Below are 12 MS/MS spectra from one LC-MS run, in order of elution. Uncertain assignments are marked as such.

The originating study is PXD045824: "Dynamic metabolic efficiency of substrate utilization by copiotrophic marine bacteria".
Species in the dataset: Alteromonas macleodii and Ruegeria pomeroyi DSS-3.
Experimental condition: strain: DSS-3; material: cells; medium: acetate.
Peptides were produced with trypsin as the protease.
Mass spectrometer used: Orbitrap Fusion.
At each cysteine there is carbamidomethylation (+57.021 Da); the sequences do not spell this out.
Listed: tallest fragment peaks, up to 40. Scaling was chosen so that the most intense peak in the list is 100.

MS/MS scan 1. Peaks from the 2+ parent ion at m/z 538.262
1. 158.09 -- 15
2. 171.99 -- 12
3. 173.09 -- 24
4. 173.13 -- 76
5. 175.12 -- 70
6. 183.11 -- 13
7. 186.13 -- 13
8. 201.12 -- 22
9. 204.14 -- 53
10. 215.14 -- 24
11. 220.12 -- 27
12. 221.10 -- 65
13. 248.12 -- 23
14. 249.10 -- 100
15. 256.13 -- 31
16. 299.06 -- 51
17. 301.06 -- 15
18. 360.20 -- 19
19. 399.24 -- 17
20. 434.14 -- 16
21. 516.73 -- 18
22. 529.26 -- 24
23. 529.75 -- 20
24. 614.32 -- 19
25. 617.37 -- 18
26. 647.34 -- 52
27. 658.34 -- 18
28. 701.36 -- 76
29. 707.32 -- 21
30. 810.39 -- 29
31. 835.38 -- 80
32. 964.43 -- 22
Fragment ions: -
Sequence: no confident match

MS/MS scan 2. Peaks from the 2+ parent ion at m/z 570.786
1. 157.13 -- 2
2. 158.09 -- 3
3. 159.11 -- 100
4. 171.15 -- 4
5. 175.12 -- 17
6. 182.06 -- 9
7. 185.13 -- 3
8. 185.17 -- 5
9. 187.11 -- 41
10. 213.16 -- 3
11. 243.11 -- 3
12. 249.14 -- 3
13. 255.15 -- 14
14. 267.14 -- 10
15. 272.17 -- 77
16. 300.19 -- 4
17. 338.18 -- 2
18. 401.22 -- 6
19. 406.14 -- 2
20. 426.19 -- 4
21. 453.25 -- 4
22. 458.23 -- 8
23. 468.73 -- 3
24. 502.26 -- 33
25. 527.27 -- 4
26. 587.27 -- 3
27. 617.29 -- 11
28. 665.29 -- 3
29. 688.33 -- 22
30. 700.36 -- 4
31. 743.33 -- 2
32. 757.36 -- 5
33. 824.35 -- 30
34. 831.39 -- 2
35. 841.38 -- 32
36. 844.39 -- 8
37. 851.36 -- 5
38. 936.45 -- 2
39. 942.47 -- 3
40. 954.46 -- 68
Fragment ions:
272.17  y2
175.12  y1
255.15  y2-NH3
458.23  y4
401.22  y3
158.09  y1-NH3
Sequence: FTASYLGEPR
Confidence in the match: 50%

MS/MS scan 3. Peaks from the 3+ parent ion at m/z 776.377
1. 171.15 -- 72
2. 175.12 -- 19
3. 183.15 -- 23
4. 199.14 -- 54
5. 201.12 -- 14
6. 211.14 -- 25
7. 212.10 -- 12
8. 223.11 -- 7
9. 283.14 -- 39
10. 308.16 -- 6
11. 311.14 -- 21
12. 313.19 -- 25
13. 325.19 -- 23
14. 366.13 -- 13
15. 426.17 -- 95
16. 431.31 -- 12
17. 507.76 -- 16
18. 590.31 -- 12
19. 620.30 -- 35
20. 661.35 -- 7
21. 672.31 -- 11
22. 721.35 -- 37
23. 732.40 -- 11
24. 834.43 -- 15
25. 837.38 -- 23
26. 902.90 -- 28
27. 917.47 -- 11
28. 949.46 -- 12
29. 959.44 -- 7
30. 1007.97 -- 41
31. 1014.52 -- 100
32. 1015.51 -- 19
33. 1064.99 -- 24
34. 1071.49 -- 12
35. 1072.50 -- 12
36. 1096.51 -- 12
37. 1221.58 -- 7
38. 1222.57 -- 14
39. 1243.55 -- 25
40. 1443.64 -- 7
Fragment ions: -
Sequence: no confident match

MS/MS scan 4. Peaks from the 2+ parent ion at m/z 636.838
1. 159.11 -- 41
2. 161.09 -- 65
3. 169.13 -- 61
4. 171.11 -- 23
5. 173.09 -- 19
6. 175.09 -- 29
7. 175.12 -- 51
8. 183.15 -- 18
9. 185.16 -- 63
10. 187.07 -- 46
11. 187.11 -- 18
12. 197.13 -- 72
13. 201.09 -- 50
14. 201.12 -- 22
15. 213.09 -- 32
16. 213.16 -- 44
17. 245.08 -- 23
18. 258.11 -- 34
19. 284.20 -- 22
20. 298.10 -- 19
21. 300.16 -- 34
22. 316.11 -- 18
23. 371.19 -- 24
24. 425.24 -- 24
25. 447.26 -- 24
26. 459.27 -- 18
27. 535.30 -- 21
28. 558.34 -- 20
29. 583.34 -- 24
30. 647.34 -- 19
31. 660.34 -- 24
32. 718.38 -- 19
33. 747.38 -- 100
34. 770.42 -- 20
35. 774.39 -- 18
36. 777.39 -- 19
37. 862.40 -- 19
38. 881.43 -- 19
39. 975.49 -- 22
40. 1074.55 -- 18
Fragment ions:
161.09  y2
185.16  a2
213.16  b2
583.34  b6
284.20  b3
Sequence: LVAEGLLTEGEAA
Confidence in the match: 45%
Alternative assignments: EAVEAIGWELR, 15%
More than one sequence is compatible with the scan.

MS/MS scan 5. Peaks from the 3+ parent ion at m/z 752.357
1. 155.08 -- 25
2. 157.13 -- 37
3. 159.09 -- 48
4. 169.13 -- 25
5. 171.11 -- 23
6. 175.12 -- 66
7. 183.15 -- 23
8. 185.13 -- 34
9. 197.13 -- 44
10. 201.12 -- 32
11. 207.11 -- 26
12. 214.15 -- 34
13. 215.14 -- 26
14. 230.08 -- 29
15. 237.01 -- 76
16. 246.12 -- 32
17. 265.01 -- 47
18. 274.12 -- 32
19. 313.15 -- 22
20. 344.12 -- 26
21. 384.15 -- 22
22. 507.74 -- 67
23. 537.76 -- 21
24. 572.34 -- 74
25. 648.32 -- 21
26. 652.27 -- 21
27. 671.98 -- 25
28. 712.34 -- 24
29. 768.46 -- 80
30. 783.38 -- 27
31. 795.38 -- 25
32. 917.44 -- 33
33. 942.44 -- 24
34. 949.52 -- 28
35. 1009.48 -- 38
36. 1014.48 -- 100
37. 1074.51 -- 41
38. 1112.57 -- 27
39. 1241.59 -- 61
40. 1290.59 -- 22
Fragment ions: -
Sequence: none found

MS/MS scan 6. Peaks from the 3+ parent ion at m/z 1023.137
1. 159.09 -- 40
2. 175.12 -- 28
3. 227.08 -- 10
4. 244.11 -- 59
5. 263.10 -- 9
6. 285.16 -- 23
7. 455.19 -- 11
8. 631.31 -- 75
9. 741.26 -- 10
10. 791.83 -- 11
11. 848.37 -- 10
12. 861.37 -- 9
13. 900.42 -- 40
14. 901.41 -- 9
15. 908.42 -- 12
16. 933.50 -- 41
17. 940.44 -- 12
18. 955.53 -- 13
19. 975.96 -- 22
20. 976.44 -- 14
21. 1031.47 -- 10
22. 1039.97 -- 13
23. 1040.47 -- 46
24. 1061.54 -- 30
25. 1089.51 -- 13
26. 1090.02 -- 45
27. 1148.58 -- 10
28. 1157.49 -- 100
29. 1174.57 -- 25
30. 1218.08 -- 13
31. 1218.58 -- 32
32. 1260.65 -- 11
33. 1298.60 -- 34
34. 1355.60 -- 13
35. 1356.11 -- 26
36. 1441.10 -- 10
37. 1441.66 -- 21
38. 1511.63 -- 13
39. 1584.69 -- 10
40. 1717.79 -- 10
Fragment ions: -
Sequence: unknown

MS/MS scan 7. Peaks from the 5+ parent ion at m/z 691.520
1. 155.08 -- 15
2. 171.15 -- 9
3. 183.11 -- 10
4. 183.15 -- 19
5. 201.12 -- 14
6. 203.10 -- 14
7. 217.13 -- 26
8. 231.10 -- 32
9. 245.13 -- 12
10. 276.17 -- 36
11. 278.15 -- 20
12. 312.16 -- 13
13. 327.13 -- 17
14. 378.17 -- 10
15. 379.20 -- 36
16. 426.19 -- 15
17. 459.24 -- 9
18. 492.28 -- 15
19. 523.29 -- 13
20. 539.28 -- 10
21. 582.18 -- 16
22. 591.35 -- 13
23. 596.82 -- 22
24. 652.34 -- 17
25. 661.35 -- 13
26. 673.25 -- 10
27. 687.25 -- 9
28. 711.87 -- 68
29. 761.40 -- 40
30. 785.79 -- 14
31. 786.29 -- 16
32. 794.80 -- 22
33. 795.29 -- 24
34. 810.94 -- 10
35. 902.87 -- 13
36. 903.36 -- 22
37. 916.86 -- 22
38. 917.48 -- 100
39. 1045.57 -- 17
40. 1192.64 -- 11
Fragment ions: -
Sequence: unknown

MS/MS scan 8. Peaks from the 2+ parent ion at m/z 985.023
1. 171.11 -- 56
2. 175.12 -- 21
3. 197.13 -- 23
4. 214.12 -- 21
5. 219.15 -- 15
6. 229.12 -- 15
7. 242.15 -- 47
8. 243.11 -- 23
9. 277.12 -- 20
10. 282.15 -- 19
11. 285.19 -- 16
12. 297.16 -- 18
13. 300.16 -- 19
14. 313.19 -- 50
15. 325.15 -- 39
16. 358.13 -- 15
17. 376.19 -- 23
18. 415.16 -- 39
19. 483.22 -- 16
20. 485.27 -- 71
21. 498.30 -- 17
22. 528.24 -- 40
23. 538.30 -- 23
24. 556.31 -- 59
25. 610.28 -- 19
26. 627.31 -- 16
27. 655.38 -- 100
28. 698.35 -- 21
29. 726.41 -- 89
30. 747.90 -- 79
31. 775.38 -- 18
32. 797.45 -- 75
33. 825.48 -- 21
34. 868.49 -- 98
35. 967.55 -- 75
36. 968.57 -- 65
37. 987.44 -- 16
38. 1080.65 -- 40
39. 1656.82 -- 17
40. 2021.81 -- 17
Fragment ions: -
Sequence: no peptide assigned

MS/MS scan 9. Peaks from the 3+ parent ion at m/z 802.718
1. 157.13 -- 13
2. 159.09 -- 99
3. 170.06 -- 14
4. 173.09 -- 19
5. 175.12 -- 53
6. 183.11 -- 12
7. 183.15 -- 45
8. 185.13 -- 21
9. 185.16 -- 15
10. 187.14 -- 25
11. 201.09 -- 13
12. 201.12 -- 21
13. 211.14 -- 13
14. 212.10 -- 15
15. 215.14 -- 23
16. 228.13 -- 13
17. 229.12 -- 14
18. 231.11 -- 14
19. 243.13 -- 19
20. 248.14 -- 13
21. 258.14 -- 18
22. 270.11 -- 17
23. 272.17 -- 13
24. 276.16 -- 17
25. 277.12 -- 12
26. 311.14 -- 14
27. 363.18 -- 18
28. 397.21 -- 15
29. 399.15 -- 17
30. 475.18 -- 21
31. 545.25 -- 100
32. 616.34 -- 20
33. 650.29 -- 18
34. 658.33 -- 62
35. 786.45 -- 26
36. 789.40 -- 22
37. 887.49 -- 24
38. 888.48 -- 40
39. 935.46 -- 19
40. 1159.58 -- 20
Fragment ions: -
Sequence: no reliable match

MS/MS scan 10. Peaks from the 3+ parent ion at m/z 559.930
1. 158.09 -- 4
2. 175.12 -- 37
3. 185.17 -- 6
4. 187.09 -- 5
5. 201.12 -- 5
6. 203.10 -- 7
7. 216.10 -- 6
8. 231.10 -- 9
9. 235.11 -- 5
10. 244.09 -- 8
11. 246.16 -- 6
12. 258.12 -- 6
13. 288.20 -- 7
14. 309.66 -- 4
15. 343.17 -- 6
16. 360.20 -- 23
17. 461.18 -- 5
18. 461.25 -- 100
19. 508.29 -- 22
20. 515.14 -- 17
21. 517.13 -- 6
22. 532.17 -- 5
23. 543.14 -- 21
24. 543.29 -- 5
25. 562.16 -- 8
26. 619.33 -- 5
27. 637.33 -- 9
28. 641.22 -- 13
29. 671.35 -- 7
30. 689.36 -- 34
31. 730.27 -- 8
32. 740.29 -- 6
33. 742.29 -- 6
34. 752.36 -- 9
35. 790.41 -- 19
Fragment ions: -
Sequence: unknown

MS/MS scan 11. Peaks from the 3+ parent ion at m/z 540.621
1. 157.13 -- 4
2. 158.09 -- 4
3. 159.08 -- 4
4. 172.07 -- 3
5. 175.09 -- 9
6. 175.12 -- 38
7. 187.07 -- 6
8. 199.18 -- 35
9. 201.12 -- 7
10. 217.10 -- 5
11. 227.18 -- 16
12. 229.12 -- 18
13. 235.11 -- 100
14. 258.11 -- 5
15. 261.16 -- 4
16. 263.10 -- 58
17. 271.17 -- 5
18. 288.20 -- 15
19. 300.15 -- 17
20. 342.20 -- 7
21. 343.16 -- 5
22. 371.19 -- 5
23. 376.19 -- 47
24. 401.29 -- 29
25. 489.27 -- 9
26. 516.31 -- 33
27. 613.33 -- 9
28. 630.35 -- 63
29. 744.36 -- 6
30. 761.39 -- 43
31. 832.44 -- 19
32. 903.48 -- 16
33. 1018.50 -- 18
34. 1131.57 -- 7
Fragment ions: -
Sequence: no reliable match

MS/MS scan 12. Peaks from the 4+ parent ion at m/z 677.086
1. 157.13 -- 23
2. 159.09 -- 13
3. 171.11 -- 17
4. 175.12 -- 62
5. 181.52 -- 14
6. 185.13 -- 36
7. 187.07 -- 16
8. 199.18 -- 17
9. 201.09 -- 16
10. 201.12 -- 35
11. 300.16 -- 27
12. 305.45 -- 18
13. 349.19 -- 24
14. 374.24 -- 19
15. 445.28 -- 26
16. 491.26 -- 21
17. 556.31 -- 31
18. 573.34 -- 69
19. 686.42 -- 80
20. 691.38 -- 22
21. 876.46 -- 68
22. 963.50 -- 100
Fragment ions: -
Sequence: no confident match